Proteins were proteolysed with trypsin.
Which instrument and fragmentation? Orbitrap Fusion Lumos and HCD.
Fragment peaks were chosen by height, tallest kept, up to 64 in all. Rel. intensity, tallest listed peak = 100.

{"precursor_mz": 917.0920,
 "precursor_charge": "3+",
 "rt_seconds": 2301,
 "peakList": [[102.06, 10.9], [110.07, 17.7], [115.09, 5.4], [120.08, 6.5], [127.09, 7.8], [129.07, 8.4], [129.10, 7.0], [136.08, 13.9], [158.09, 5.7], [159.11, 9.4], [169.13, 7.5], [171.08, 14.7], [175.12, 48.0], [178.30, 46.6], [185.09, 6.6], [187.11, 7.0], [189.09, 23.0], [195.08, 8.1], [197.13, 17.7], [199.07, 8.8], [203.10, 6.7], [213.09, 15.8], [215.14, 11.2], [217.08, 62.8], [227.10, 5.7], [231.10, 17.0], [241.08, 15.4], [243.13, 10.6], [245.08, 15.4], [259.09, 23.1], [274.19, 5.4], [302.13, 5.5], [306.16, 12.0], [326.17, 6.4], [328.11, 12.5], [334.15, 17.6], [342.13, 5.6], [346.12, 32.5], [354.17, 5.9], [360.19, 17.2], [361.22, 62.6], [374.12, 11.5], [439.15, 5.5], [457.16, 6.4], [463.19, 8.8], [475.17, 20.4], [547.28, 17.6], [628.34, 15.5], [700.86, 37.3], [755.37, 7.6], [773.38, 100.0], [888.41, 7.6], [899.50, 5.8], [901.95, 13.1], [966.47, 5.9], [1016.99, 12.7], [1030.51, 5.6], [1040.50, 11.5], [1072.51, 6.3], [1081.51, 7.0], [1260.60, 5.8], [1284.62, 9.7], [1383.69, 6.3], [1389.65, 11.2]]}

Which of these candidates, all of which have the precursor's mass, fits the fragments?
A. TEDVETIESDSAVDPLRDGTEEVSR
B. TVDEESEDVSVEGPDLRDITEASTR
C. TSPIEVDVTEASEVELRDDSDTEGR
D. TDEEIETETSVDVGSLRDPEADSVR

TDEEIETETSVDVGSLRDPEADSVR, labeled D.

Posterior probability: 0.99
What each peak is: 175.12 -> y1, 274.19 -> y2, 361.22 -> y3, 547.28 -> y5, 773.38 -> y7, 888.41 -> y8, 700.86 -> y13^2, 901.95 -> y17^2, 966.47 -> y18^2, 1016.99 -> y19^2, 1081.51 -> y20^2, 217.08 -> b2, 346.12 -> b3, 475.17 -> b4, 158.09 -> y1-NH3, 755.37 -> y7-H2O, 1284.62 -> y12-NH3, 1383.69 -> y13-NH3, 1072.51 -> y20-H2O^2, 199.07 -> b2-H2O, 328.11 -> b3-H2O, 457.16 -> b4-H2O, 189.09 -> a2, 159.11 -> int. SV-CO, 185.09 -> int. DP-CO, 187.11 -> int. SV, 203.10 -> int. ET-CO, 213.09 -> int. DP, 215.14 -> int. EI-CO, 227.10 -> int. PE, 231.10 -> int. ET, 241.08 -> int. EE-H2O, 243.13 -> int. EI, 245.08 -> int. DE, 259.09 -> int. EE, 302.13 -> int. SVD, 342.13 -> int. DPE, 374.12 -> int. DEE, 102.06 -> Imm-E